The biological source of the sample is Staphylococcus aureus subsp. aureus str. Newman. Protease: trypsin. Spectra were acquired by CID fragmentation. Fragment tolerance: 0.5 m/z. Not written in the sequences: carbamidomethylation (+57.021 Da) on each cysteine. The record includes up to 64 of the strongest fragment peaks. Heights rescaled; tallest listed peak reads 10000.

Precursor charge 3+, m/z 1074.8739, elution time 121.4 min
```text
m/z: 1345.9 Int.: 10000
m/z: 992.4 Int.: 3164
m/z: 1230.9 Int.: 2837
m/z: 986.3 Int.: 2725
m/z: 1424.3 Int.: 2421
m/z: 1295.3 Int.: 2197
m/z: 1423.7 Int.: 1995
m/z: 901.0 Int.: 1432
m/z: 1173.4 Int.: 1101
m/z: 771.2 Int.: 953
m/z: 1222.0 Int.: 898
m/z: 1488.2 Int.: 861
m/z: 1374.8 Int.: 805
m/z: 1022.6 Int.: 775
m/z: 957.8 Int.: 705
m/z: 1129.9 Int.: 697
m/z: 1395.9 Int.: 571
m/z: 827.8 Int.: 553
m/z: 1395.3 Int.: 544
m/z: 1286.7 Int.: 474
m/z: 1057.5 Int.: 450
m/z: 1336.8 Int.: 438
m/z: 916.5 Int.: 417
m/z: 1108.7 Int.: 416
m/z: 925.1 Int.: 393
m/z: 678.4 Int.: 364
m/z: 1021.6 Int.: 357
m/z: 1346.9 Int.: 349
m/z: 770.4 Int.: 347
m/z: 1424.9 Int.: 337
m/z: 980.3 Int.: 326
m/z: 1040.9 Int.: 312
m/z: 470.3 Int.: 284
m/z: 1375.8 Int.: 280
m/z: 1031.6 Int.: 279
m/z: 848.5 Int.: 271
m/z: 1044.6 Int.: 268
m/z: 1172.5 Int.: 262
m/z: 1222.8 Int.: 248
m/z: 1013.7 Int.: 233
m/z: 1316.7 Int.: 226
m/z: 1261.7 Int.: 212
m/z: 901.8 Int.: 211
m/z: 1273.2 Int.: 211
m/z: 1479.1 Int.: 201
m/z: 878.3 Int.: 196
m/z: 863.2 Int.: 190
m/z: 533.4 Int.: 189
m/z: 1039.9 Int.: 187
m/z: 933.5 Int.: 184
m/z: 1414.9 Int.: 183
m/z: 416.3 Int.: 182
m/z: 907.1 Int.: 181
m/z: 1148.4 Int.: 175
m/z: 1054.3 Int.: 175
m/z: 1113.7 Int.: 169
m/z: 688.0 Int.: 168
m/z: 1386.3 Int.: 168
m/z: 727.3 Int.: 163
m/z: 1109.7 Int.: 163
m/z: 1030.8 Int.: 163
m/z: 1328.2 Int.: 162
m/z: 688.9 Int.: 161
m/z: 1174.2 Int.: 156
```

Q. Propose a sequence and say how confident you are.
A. TFQGVTEDSTNEIFLR[+10.0083]PETAQGIFVNYK[+8.0142]
Match confidence: secure, 99%

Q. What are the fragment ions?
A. 678.4 = y5 | 771.2 = y13^2 | 848.5 = y7 | 901.0 = y15^2 | 925.1 = b16^2 | 957.8 = y16^2 | 986.3 = y26-H2O^3 | 992.4 = y26^3 | 1129.9 = y19^2 | 1173.4 = y20^2 | 1222.0 = y21-H2O^2 or y21-NH3^2 | 1230.9 = y21^2 | 1273.2 = b23^2 | 1295.3 = y22^2 | 1336.8 = y23-H2O^2 | 1345.9 = y23^2 | 1374.8 = y12 | 1375.8 = y12+i | 1395.3 = y24^2 | 1423.7 = y25^2 | 1488.2 = y26^2

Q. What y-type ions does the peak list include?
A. y5, y7, y12, y13, y15, y16, y19, y20, y21, y22, y23, y24, y25 and y26.